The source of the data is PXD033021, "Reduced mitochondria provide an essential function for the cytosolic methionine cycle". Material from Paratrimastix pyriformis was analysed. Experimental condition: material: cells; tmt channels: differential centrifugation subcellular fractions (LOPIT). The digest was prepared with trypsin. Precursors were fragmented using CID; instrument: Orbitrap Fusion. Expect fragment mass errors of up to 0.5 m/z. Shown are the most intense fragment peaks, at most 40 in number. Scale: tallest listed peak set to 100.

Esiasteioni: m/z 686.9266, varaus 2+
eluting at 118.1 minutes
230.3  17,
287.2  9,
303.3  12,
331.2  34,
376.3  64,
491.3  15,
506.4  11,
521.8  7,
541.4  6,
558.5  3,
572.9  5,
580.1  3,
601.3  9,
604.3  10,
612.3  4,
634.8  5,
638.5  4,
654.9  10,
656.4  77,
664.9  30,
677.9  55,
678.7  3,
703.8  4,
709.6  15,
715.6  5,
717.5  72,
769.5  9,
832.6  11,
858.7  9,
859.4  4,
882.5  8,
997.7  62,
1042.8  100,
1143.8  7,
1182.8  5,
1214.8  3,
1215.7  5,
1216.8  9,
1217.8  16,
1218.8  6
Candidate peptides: {"[+229.1629]-TPIDLLDK[+229.1629]": "99%"}
Modified residues: a TMT 6/10/11-plex tag on the N-terminus and a TMT 6/10/11-plex tag on K8
Monoisotopic mass: 1371.8379 Da
Mass error: +0.5 ppm
Intensity explained: 73%
From protein: AP complex subunit sigma (PAPYR_1261, A0ABQ8USI5)
Protein positions: 133-140
Organism: Paratrimastix pyriformis
Observed mass: 1371.839 Da
Interpreted peaks:
| m/z | ion |
|---|---|
| 376.3 | y1+ |
| 491.3 | y2+ |
| 604.3 | y3+ |
| 717.5 | y4+ |
| 832.6 | y5+ |
| 1042.8 | y7+ |
| 521.8 | y7++ |
| 331.2 | b1+ |
| 541.4 | b3+ |
| 656.4 | b4+ |
| 769.5 | b5+ |
| 882.5 | b6+ |
| 997.7 | b7+ |
| 638.5 | b4-H2O+ |
| 303.3 | a1+ |
| 677.9 | precursor-H2O++ |